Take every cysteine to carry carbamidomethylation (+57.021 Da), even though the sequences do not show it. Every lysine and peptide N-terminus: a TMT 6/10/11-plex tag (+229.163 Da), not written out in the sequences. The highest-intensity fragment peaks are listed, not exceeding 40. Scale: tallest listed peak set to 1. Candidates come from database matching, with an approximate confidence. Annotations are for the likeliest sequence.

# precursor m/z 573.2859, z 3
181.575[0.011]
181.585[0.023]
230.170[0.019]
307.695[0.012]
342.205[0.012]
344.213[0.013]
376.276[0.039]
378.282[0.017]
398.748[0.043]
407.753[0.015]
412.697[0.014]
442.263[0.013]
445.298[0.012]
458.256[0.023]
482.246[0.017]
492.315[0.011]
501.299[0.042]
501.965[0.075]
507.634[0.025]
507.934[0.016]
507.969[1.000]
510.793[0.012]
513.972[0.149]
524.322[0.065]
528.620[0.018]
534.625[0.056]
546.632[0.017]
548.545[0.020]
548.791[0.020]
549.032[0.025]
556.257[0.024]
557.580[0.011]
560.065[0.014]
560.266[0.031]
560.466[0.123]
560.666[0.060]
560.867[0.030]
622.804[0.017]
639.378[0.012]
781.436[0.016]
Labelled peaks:
398.748: b_5-98^2
376.276: y_1
230.170: whole tag
622.804: b_9-98^2
482.246: b_6-18^2
412.697: y_5^2
442.263: b_6-98^2
445.298: y_2-98
510.793: b_7-98^2
639.378: y_4-98
307.695: b_3^2
342.205: b_4-98^2
Peptide: RVES[Phospho]ISHGS[Phospho]K
P(correct): 0.85
Elemental formula: C61[13C]8H120N18[15N]2O26P2 | Theoretical neutral mass: 1716.8367 Da | Matched intensity: 10% | Backbone bonds with an ion: 3 of 9 | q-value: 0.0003 | Protein match: Uncharacterized protein (PF3D7_0825000, C0H4X7) | Measured neutral mass: 1716.836 Da

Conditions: Sample from Plasmodium falciparum 3D7. Proteolysis: trypsin. Measured on Orbitrap Eclipse (CID).